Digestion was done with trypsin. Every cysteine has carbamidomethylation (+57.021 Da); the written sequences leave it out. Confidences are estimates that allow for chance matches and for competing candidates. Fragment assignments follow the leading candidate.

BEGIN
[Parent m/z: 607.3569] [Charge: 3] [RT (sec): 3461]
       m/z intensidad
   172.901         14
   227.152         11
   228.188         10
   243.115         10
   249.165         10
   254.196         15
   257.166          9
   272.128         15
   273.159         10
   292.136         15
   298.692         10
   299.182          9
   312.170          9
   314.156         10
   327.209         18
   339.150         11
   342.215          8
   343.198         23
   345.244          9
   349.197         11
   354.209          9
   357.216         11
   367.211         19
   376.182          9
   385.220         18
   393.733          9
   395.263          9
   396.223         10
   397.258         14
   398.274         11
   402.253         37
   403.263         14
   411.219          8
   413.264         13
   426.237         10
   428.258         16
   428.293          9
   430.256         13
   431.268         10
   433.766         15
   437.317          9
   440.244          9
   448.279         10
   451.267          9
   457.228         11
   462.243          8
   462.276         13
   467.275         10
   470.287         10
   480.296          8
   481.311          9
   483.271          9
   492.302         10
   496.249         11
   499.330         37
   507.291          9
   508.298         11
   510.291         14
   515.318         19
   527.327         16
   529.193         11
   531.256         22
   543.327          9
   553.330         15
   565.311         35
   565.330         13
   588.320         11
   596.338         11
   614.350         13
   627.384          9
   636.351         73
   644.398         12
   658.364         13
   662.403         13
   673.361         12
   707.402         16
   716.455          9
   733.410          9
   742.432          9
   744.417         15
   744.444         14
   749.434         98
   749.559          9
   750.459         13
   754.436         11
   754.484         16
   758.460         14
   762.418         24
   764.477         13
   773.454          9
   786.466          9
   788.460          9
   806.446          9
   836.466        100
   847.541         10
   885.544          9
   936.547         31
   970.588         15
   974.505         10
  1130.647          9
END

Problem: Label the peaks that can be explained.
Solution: 402.253: y3; 565.311: y4; 636.351: y5; 749.434: y6; 836.466: y7; 430.256: b4; 786.466: b7; 393.733: b7^2; 257.166: y2-17; 385.220: y3-17; 1130.647: y10-17; 243.115: b2-17; 758.460: a7; 357.216: KDL internal

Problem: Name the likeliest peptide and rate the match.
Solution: MKVAKDLVVSLAYQVR
Estimated confidence: almost certain, 99%

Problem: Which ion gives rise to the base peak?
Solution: The peak at m/z 836.466 comes from y7, that is, the last 7 residues (SLAYQVR), charge 1+.